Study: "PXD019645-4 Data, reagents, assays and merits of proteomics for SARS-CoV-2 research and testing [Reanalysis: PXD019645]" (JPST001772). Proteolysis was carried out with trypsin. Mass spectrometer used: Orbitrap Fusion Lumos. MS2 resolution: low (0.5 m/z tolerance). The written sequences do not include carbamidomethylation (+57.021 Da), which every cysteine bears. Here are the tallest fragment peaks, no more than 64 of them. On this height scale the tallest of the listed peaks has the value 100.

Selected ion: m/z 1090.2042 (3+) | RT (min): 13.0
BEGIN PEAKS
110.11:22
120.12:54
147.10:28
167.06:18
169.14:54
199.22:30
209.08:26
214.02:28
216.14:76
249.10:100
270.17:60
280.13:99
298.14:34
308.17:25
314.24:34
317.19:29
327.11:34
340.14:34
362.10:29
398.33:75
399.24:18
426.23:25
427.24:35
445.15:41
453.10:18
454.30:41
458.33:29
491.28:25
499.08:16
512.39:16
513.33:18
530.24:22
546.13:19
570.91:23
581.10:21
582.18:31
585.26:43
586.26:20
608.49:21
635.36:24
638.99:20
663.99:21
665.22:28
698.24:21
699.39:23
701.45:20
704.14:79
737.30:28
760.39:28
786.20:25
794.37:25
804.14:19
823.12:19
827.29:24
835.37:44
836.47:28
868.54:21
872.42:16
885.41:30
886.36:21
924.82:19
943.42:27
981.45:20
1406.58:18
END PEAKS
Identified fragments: 147.10 = y1 +K | 317.19 = y3 +AV | 454.30 = y4 +H | 585.26 = y5 +M | 698.24 = y6 +L | 827.29 = y7 +E | 981.45 = y9 +GP | 491.28 = y9^2 | 1406.58 = y14 | 760.39 = y15^2 +L | 216.14 = b2 +SQ | 786.20 = b7 | 885.41 = b8 +V | 110.11 = imm. H | 120.12 = imm. F | 586.26 = y5+i | 886.36 = b8+i
Candidate: SQAEDVRVEGSFPVTM[Oxidation]LPGDGVGPELMHAVK, 90%
Theoretical neutral mass: 3267.5904 Da | Precursor error: +0.1 ppm | Intensity explained: 26% | Backbone bonds with an ion: 12 of 30 | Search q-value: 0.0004 | Observed mass: 3267.591 Da | Residues the ladder does not order: S1-Q2, A3-R7, E9-M16, P18-V22, G23-P24, A29-V30